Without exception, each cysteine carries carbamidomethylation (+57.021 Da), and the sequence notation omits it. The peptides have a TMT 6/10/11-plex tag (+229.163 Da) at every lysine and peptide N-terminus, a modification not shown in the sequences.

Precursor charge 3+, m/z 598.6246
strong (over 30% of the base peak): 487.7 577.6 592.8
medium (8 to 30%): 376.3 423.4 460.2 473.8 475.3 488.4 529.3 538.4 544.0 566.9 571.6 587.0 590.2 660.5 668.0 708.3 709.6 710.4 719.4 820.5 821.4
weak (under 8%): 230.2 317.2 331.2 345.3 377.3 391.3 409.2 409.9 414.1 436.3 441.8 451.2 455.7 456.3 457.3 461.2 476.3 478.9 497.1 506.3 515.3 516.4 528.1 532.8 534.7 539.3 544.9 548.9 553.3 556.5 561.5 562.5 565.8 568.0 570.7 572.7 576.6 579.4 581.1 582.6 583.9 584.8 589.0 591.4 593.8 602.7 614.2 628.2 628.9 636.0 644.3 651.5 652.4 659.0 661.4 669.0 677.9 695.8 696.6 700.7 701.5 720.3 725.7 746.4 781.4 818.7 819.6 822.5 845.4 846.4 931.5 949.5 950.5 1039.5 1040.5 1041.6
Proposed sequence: DDTM[+15.9949]HETEDVK - high
Mods: oxidation on M4 | Monoisotopic mass: 1792.8555 Da | Precursor mass error: -2.0 ppm | Share of listed intensity explained: 51% | Cleavages seen: 8 of 10 | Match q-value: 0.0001 | Stretches of unproven order: D1-D2, T3-M4
Fragment assignments: y1 = 376.3; y1 iso1 = 377.3; b5²⁺ = 423.4; b2 = 460.2; b2 iso1 = 461.2; y2 = 475.3; y2 iso1 = 476.3; b6²⁺ = 487.7; b7-H2O²⁺ = 529.3; b7²⁺ = 538.4; y7²⁺ = 544.0; y3 = 590.2; y3 iso1 = 591.4; p-H2O³⁺ = 592.8; b9²⁺ = 660.5; y9²⁺ = 668.0; b4 = 708.3; b10²⁺ = 709.6; y4 = 719.4; y4 iso1 = 720.3; y5 = 820.5; y5 iso1 = 821.4; b5 = 845.4; b5 iso1 = 846.4; y6 = 949.5; y6 iso1 = 950.5

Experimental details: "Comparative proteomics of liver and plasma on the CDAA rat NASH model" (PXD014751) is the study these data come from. Source organism: Rattus norvegicus. Rats were fed a choline-deficient L-amino acid-defined (CDAA) diet with cholesterol to induce NASH or a choline-supplemented (CSAA) control diet, and liver and plasma were profiled by TMT proteomics at 12 weeks to find fibrosis-predictive plasma biomarkers. Healthy and diseased animals were distributed equally across TMT plexes, and the results were integrated with liver RNA-Seq and histology. Sample conditions: strain: Han Wistar (RjHan:WI); time: 12 weeks on diet; diet: CDAA and CSAA animals mixed in one TMT plex. Proteins were digested with trypsin. Fragmentation by CID; spectra measured on Orbitrap Fusion Lumos. Expect fragment mass errors of up to 0.5 m/z.